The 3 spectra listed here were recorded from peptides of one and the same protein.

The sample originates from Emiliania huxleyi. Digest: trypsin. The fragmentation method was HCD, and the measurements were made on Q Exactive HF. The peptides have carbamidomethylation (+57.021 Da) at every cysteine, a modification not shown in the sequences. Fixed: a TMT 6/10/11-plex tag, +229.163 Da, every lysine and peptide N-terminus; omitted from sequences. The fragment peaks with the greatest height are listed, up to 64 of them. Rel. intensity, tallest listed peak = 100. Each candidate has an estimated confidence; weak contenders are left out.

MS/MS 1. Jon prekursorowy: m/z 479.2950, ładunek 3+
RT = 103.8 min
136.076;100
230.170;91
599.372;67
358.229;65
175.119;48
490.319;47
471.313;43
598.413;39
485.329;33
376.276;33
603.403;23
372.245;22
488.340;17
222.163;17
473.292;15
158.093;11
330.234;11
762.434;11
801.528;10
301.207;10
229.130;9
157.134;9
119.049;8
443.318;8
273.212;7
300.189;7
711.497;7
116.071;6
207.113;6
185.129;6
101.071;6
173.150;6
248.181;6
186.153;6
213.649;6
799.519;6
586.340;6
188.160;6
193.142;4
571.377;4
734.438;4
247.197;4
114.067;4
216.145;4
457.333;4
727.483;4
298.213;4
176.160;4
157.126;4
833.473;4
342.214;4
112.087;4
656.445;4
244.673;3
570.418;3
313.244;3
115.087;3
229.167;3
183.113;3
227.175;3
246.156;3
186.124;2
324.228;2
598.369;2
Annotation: y(1) +K = 376.276, y(2) +N = 490.319, y(3) +L = 603.403, b(1) +Q = 358.229, b(2) +I = 471.313, b(3) +Q = 599.372, b(4) +Y = 762.434, b(5) +A = 833.473, a(1) = 330.234, a(2) = 443.318, a(3) = 571.377, a(4) = 734.438, precursor-H2O^3+ = 473.292, int(AL-CO) = 157.134, int(AL) = 185.129, imm(Q) = 101.071, imm(Y) = 136.076, whole tag = 230.170
ID: QIQYALNK (confidence 99%)

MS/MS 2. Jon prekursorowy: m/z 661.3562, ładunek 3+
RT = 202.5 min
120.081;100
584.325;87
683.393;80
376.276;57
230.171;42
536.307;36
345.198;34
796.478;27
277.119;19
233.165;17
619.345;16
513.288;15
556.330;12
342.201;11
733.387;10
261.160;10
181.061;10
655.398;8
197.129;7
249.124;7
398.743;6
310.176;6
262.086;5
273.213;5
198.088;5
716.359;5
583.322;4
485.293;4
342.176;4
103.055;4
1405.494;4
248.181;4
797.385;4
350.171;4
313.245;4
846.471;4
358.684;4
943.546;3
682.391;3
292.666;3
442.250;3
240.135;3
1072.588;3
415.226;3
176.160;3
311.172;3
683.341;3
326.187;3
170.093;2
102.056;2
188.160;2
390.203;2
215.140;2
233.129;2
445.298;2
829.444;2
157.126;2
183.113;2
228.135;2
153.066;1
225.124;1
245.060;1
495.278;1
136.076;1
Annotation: y(1) +K = 376.276, y(2) +C = 536.307, y(3) +M[Oxidation] = 683.341, y(3)^2+ = 342.176, y(4) +N = 797.385, b(1) +D = 345.198, b(2) +P = 442.250, b(3) +A = 513.288, b(4) +A = 584.325, b(5) +V = 683.393, b(6) +L = 796.478, b(7) +F = 943.546, b(8) +E = 1072.588, y(3)-CH4SO = 619.345, y(3)-CH4SO^2+ = 310.176, y(4)-CH4SO = 733.387, y(5)-CH4SO = 846.471, b(3)-H2O = 495.278, a(3) = 485.293, a(4) = 556.330, a(5) = 655.398, int(IN) = 228.135, int(LF-CO) = 233.165, int(PAA) = 240.135, int(FE-CO) = 249.124, int(LF) = 261.160, int(NM[Oxidation]) = 262.086, int(FE) = 277.119, int(LFE) = 390.203, imm(E) = 102.056, imm(F) = 120.081, whole tag = 230.171
ID: DPAAVLFEINM[Oxidation]CK (confidence 99%)

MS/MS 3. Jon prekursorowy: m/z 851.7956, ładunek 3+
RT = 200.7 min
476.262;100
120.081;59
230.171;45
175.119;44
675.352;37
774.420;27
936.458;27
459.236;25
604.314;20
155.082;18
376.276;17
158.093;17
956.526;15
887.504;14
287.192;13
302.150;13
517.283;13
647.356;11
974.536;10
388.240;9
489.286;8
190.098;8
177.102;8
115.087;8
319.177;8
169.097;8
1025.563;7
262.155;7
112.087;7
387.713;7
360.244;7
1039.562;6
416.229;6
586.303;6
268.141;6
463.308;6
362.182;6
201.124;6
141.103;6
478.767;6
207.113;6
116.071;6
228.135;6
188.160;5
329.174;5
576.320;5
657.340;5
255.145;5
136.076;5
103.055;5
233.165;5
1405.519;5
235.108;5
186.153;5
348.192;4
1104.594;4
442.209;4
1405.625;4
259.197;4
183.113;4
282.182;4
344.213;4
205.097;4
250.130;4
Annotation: y(1) +R = 175.119, y(4) +PGF = 476.262, y(8) = 936.458, b(1) +G = 287.192, b(2) +T = 388.240, b(3) +E = 517.283, b(4) +S = 604.314, b(5) +A = 675.352, b(6) +V = 774.420, b(7) +L = 887.504, b(8) +S = 974.536, b(17)^2+ = 1039.562, y(1)-NH3 = 158.093, y(3)-NH3 = 362.182, y(4)-NH3 = 459.236, b(4)-H2O = 586.303, b(5)-H2O = 657.340, b(8)-H2O = 956.526, a(1) = 259.197, a(2) = 360.244, a(3) = 489.286, a(4) = 576.320, a(5) = 647.356, int(PA-CO) = 141.103, int(PG) = 155.082, int(PA) = 169.097, int(GF-CO) = 177.102, int(LS-H2O) = 183.113, int(LS) = 201.124, int(GF) = 205.097, int(SF-CO) = 207.113, int(VQ) = 228.135, int(SF) = 235.108, int(PGF) = 302.150, int(LSF) = 348.192, imm(R-NH3) = 112.087, imm(F) = 120.081, imm(Y) = 136.076, whole tag = 230.171
ID: GTESAVLSFIVQRPAYEPGFR (confidence 99%)

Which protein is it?
Multifunctional fusion protein (rbcS, Q4G3F3).

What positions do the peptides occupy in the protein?
QIQYALNK (22-29), DPAAVLFEINMCK (60-72), GTESAVLSFIVQRPAYEPGFR (90-110).

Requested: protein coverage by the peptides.
The coverage comes to 42 of 139 residues, or 30%.